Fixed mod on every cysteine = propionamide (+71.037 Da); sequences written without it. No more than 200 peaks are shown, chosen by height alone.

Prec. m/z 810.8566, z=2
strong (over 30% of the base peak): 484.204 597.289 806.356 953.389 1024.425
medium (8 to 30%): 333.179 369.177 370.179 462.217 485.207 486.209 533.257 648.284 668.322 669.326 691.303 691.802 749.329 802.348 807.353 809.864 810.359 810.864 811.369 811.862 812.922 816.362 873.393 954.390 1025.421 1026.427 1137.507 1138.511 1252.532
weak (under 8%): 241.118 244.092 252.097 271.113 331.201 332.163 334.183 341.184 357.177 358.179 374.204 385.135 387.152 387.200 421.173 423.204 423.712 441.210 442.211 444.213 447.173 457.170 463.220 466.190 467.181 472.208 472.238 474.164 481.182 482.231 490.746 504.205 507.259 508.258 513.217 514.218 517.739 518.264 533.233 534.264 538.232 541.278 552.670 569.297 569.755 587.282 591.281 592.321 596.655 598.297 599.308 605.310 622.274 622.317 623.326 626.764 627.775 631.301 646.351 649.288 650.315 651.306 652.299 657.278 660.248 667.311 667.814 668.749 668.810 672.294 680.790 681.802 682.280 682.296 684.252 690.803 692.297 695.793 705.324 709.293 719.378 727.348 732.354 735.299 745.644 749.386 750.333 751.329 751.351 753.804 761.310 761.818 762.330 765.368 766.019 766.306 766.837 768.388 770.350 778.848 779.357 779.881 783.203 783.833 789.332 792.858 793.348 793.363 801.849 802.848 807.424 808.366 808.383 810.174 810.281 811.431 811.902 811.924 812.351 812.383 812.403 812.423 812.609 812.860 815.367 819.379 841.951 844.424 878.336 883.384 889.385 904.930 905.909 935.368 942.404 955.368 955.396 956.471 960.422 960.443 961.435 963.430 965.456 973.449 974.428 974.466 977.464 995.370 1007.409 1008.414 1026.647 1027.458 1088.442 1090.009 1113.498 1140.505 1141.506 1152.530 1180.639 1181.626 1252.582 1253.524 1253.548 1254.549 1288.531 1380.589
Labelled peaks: nothing assigned
ID: no confident match
Precursor neutral mass: 1619.699 Da

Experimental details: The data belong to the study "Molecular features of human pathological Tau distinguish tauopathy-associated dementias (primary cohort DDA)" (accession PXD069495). Organism(s): Homo sapiens. Recorded for this sample: material: cerebral cortex; clinical group: chronic traumatic encephalopathy; extract: sarkosyl-insoluble fraction. The digest was prepared with trypsin. Acquisition instrument: timsTOF Pro.